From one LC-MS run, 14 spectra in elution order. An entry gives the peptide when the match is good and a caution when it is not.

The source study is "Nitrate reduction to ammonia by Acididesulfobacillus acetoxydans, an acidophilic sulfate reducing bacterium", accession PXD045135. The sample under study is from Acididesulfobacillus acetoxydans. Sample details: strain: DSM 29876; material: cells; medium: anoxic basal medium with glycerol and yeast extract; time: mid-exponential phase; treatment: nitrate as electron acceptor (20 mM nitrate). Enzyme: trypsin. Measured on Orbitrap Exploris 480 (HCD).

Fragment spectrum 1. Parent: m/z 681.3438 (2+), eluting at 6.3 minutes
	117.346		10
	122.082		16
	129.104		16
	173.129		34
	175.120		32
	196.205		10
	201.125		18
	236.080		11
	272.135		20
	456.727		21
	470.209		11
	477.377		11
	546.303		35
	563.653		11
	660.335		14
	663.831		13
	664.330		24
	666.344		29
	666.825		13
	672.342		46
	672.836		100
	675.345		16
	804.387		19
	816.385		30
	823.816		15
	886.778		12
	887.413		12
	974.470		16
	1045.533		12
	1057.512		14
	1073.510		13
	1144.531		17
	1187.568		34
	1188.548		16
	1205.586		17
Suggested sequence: SLSNREEASVNR
Chance of being right: 99%
Modifications: none
Precursor mass error: +2.6 ppm
Explained intensity: 64%
Protein's organism: Acididesulfobacillus acetoxydans
Explained peaks:
ion	m/z
a2	173.129
y1	175.120
b2	201.125
y2-NH3	272.135
y5	546.303
precursor-H2O 2+	672.342
precursor-NH3 2+	672.836
y6	675.345
y7	804.387
b7	816.385
b8	887.413
b9	974.470
a10	1045.533
y9-NH3	1057.512
b10	1073.510
y10-NH3	1144.531
b11	1187.568

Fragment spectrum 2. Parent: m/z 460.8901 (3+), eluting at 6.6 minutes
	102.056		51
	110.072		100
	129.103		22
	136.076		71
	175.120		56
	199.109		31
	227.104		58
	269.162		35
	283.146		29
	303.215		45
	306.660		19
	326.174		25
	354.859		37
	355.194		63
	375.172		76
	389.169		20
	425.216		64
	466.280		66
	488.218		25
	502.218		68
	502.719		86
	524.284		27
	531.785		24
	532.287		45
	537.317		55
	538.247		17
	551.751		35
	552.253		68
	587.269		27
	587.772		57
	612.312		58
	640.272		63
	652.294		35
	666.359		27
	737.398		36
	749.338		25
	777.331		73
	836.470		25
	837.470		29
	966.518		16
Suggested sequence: AQREENEVSYR
Chance of being right: 90%
Modifications: none
Precursor mass error: +4.0 ppm
Explained intensity: 15%
Protein's organism: Acididesulfobacillus acetoxydans
Explained peaks:
ion	m/z
imm(E)	102.056
imm(Y)	136.076
y1	175.120
y3	425.216
y4	524.284

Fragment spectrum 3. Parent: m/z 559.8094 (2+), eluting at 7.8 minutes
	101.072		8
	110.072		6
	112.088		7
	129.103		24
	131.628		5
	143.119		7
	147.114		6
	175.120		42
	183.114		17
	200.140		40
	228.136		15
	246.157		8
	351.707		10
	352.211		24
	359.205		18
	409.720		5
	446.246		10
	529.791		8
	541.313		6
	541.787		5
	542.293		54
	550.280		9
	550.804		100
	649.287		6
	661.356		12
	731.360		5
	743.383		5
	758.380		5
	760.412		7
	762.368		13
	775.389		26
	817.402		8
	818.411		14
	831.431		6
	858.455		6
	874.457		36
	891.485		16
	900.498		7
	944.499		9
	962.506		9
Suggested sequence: QVVNYRPSR
Chance of being right: 85%
Modifications: none
Precursor mass error: +4.5 ppm
Explained intensity: 54%
Protein's organism: Acididesulfobacillus acetoxydans
Explained peaks:
ion	m/z
a1	101.072
imm(R-NH3)	112.088
y1	175.120
a2	200.140
b2	228.136
y3	359.205
y7 2+	446.246
precursor-H2O 2+	550.804
b6-NH3	743.383
b6	760.412
y6-NH3	775.389
y7-NH3	874.457
y7	891.485
b8	944.499

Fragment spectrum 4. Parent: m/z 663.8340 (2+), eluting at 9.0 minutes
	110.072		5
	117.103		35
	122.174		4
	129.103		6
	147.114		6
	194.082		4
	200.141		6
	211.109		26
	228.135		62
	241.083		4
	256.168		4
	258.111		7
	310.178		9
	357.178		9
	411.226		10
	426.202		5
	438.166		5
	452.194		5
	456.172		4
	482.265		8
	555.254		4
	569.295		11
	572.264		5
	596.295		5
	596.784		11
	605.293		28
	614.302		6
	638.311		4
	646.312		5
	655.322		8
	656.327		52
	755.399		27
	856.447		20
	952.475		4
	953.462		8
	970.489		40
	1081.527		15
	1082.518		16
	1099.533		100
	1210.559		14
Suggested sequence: VQENTVSSATYK
Chance of being right: 99%
Modifications: none
Precursor mass error: +5.4 ppm
Explained intensity: 80%
Protein's organism: Acididesulfobacillus acetoxydans
Explained peaks:
ion	m/z
y1-H2O	129.103
y1	147.114
a2	200.141
b2-NH3	211.109
b2	228.135
int(QE)	258.111
y2	310.178
b3	357.178
y3	411.226
y4	482.265
y5	569.295
y11-H2O 2+	605.293
y11 2+	614.302
precursor-NH3 2+	655.322
y6	656.327
y7	755.399
y8	856.447
y9-H2O	952.475
y9-NH3	953.462
y9	970.489
y10-H2O	1081.527
y10	1099.533
y11-NH3	1210.559

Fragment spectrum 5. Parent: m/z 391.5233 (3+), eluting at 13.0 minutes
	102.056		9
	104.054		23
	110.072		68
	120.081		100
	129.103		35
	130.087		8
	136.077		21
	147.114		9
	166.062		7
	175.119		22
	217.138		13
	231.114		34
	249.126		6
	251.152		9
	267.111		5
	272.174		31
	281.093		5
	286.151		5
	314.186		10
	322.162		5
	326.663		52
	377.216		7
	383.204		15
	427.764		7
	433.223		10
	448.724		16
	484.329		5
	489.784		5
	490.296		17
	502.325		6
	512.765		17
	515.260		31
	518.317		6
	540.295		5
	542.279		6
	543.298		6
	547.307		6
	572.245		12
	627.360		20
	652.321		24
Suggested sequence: EFMIHNEPR
Chance of being right: 99%
Modifications: none
Precursor mass error: +3.1 ppm
Explained intensity: 58%
Protein's organism: Acididesulfobacillus acetoxydans
Explained peaks:
ion	m/z
a1	102.056
imm(M)	104.054
imm(H)	110.072
imm(F)	120.081
y1	175.119
a2	249.126
int(IH)	251.152
y2	272.174
y5 2+	326.663
y6 2+	383.204
y7 2+	448.724
y4	515.260
y5	652.321

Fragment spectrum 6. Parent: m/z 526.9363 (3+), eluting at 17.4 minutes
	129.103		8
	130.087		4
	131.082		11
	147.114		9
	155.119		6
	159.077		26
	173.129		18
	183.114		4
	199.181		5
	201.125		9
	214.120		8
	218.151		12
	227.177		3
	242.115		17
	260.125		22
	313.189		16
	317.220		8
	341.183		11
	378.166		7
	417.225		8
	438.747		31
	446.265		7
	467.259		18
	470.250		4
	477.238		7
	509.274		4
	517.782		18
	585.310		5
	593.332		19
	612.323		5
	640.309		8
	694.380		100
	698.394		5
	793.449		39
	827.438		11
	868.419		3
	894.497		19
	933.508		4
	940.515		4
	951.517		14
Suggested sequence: RPEDAAPMVAWAHK
Chance of being right: 60%
Explained peaks:
ion	m/z
y1-H2O	129.103
y1-NH3	130.087
y1	147.114
y8 2+	470.250
y5	612.323
b6	640.309
y6-NH3	694.380
Likely interfering peptide: TGTVTFEVAK, charge 2, m/z 526.79; its peaks: b2 159.077, y2 218.151, b3 260.125, y3 317.220, y5 593.332, y7 793.449, y8 894.497, y9 951.517

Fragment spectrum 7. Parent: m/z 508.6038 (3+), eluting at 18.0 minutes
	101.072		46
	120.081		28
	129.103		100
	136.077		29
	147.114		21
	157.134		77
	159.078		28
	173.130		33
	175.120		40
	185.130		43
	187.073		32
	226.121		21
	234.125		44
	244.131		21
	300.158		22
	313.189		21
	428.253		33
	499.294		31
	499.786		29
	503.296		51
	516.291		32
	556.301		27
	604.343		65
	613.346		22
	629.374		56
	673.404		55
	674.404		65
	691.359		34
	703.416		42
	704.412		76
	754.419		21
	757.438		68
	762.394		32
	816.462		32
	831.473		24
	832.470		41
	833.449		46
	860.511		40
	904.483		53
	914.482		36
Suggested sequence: EKLDYIAGMAEKR
Chance of being right: 85%
Modifications: none
Precursor mass error: +5.4 ppm
Explained intensity: 12%
Protein's organism: Acididesulfobacillus acetoxydans
Explained peaks:
ion	m/z
imm(Y)	136.077
y1	175.120
y4	503.296
y6	691.359
b7	833.449

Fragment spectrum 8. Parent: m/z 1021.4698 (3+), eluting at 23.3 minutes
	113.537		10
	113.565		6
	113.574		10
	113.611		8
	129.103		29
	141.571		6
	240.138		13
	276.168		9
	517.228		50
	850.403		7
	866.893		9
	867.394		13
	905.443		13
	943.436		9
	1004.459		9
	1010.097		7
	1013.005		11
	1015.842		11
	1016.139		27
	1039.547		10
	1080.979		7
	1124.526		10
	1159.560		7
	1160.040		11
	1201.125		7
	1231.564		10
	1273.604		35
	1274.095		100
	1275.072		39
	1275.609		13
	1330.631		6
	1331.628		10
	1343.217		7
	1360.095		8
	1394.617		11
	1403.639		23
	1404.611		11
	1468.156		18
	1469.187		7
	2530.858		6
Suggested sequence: KESGDPMANFTGERPDVPGGDGSGLEGETR
Chance of being right: 60%
Explained peaks:
ion	m/z
b2-H2O	240.138
y2	276.168
b5	517.228
b16 2+	866.893
b16 2+ isotope	867.394
y9	905.443
y23 2+	1159.560
y13	1231.564
y25 2+	1273.604
y25 2+ isotope	1274.095
y14	1330.631
y14 isotope	1331.628
y28-NH3 2+	1394.617

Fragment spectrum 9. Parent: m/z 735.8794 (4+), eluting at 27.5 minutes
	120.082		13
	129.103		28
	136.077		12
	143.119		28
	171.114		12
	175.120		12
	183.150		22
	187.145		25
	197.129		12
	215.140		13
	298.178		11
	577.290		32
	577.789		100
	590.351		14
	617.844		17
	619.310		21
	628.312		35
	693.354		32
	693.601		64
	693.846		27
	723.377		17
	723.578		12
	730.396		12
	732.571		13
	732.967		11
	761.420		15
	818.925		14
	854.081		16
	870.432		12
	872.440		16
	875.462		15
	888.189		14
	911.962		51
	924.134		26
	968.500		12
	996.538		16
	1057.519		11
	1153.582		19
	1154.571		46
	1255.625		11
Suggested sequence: GLPLAYNKDMQEDKESVFDAVDTVKK
Chance of being right: 60%
Explained peaks:
ion	m/z
imm(F)	120.082
y1-H2O	129.103
imm(Y)	136.077
a2	143.119
b2	171.114
y5	590.351
y22 3+	854.081
y24 3+	924.134
y20-H2O 2+	1154.571

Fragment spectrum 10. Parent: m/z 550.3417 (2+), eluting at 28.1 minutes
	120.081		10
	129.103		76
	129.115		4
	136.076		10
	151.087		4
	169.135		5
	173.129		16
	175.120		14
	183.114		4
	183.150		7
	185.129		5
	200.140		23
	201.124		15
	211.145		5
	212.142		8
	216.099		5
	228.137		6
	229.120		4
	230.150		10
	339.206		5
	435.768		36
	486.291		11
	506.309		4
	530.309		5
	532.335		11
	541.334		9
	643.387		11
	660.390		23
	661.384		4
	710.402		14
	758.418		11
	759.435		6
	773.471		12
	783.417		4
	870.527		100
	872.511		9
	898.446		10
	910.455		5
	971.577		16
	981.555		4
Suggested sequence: KTPLQMLLR
Chance of being right: 99%
Modifications: none
Precursor mass error: +9.6 ppm
Explained intensity: 50%
Protein's organism: Acididesulfobacillus acetoxydans
Explained peaks:
ion	m/z
imm(R)	129.115
y1	175.120
int(PL-CO)	183.150
int(PL)	211.145
b2-H2O	212.142
b2	230.150
int(PLQ)	339.206
y7 2+	435.768
y8 2+	486.291
y4	532.335
precursor-H2O 2+	541.334
y5	660.390
y6	773.471
y7	870.527
y8	971.577

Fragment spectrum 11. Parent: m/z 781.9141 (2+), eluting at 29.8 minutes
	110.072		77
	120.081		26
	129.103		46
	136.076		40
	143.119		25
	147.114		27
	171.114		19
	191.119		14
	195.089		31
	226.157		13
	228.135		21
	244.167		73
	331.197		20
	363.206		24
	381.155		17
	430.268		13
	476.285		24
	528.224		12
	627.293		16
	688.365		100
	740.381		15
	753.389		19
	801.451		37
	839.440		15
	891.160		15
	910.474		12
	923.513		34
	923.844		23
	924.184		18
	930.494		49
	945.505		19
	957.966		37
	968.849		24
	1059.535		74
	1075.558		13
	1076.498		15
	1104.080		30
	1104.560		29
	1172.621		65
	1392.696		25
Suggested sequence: AVGYLEELPDVTTR
Chance of being right: 99%
Modifications: none
Precursor mass error: +9.5 ppm
Explained intensity: 40%
Protein's organism: Acididesulfobacillus acetoxydans
Explained peaks:
ion	m/z
imm(Y)	136.076
a2	143.119
b2	171.114
b3	228.135
y4	476.285
y6	688.365
y7	801.451
y8	930.494
y9	1059.535
y10	1172.621
y12	1392.696
Likely interfering peptide: HGADFVLVAPNRIDYMDVSPK, charge 3, m/z 782.07; its peaks: y1 147.114, b2 195.089, y2 244.167, y3 331.197, b4 381.155, y4 430.268, b5 528.224, b6 627.293, b7 740.381, b8 839.440

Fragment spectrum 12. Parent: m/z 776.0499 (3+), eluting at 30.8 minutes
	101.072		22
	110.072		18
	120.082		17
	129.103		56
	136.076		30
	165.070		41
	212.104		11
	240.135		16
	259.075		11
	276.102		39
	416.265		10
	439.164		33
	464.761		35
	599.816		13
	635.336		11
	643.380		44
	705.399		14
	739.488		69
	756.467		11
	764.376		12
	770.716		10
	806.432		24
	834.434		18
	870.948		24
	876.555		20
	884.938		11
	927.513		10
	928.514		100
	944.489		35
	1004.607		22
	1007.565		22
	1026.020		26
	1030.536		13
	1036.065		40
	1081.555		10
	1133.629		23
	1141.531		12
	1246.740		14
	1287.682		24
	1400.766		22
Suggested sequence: M(ox)QYFESDYLEGAHPLILQR
Chance of being right: 99%
Modifications: oxidation on M1
Precursor mass error: +7.7 ppm
Explained intensity: 46%
Protein's organism: Acididesulfobacillus acetoxydans
Explained peaks:
ion	m/z
imm(Q)	101.072
imm(H)	110.072
imm(F)	120.082
imm(Y)	136.076
b2-CH4SO	212.104
b2-NH3	259.075
b2	276.102
y3	416.265
b3	439.164
y12 2+	705.399
y6	739.488
y14 2+	806.432
y15 2+	870.948
y7	876.555
y16 2+	944.489
y9	1004.607
y17 2+	1026.020
y10	1133.629
y11	1246.740
Likely interfering peptide: SGIGPVTRFDVSALPTQVAGEVK, charge 3, m/z 776.76; its peaks: y9 928.514, b10 1030.536, b13 1287.682, b14 1400.766

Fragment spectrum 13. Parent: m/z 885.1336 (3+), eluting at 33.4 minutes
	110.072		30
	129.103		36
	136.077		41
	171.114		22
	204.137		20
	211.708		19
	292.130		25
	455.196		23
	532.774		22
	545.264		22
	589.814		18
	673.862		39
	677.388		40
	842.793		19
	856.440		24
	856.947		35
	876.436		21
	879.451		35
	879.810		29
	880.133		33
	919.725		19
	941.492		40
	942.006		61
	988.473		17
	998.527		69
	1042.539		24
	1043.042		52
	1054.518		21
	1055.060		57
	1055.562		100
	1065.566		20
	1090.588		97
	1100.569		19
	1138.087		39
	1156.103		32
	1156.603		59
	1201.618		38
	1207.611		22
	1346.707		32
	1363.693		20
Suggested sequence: LGATMALNGLQDDLRPAVLNATENR
Chance of being right: 90%
Modifications: none
Precursor mass error: +5.1 ppm
Explained intensity: 45%
Protein's organism: Acididesulfobacillus acetoxydans
Explained peaks:
ion	m/z
b2	171.114
b6	545.264
y12 2+	677.388
y15 2+	856.440
y15 2+ isotope	856.947
precursor-NH3 3+	879.451
y17 2+	941.492
y18 2+	998.527
y19 2+	1055.060
y19 2+ isotope	1055.562
y20 2+	1090.588
y21 2+	1156.103
y21 2+ isotope	1156.603

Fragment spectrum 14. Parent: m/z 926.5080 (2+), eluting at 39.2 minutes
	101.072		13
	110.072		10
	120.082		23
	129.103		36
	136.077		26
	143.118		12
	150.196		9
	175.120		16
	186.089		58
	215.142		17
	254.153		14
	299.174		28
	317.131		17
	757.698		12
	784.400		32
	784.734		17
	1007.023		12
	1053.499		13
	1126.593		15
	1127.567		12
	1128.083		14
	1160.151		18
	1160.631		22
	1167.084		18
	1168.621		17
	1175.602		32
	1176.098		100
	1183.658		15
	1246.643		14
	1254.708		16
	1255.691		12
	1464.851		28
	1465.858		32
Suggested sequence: GMQAPLAGMVNVLQGPIR
Chance of being right: 90%
Modifications: none
Precursor mass error: +8.4 ppm
Explained intensity: 20%
Protein's organism: Acididesulfobacillus acetoxydans
Explained peaks:
ion	m/z
imm(Q)	101.072
y1	175.120
b3	317.131
b11-NH3	1053.499
y11	1183.658
y12	1254.708
y14	1464.851
y14 isotope	1465.858